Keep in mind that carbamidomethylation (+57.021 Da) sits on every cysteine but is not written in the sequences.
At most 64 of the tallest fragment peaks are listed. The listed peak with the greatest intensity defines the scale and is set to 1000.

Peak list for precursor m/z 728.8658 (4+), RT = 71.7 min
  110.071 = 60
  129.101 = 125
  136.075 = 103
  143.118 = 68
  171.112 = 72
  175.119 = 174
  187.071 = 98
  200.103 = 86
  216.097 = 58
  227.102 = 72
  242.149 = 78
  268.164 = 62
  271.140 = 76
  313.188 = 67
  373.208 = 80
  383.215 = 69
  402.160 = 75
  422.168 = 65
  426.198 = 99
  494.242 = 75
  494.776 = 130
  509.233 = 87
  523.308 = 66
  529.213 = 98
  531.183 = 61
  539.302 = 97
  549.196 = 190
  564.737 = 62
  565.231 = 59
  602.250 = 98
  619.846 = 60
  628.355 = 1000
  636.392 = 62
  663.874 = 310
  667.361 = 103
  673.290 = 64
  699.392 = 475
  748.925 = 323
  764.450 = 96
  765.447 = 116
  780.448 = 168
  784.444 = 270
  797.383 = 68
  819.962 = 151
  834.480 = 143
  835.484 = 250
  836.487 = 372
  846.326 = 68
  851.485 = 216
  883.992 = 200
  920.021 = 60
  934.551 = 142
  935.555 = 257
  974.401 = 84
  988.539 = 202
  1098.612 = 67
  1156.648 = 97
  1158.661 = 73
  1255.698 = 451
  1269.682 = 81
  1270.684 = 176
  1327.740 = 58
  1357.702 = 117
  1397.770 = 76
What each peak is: 175.119 is y1 +R | 383.215 is y3 +AH | 539.302 is y5 +GV | 667.361 is y6 +Q | 780.448 is y7 +L | 851.485 is y8 +A | 988.539 is y9 +H | 494.776 is y9²⁺ | 1158.661 is y11 +GL | 1255.698 is y12 +P | 628.355 is y12²⁺ | 663.874 is y13²⁺ +A | 1397.770 is y14 +A | 699.392 is y14²⁺ | 748.925 is y15²⁺ +V | 784.444 is y16²⁺ +A | 819.962 is y17²⁺ +A | 883.992 is y19²⁺ +GA | 187.071 is b2 +DA | 402.160 is b4 +SQ | 549.196 is b5 +M(ox) | 846.326 is b8 +PEA | 974.401 is b9 +Q | 619.846 is y12-NH3²⁺ | 531.183 is b5-H2O | 143.118 is internal-AV-CO | 171.112 is internal-AV | 200.103 is internal-AQ | 216.097 is internal-SQ | 227.102 is internal-PE | 242.149 is internal-LQ | 268.164 is internal-PGL | 271.140 is internal-AGAA | 313.188 is internal-ALQ | 426.198 is internal-PEAQ | 110.071 is immonium H
Shortlist:
- DASQM(ox)PEAQTAGAAAVAAPGLHALQGVAHR, very high
Theoretical neutral mass: 2911.4359 Da
Mass error: -0.6 ppm
Intensity explained: 65%
Cleavages seen: 20 of 29
Source protein: Oxidoreductase, 2OG-Fe(II) oxygenase family protein (TGME49_290920, S8G8I7)
Stretches of unproven order: D1-A2, S3-Q4, P6-A8, T10-A11, G12-A13, G20-L21, G26-V27, A28-H29

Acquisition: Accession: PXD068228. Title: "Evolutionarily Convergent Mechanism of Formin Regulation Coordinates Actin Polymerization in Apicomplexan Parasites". Material from Toxoplasma gondii ME49 was analysed. The sample: strain: ME49; extract: in-gel tryptic digest. enzyme=trypsin. Instrument for these spectra: Orbitrap Eclipse.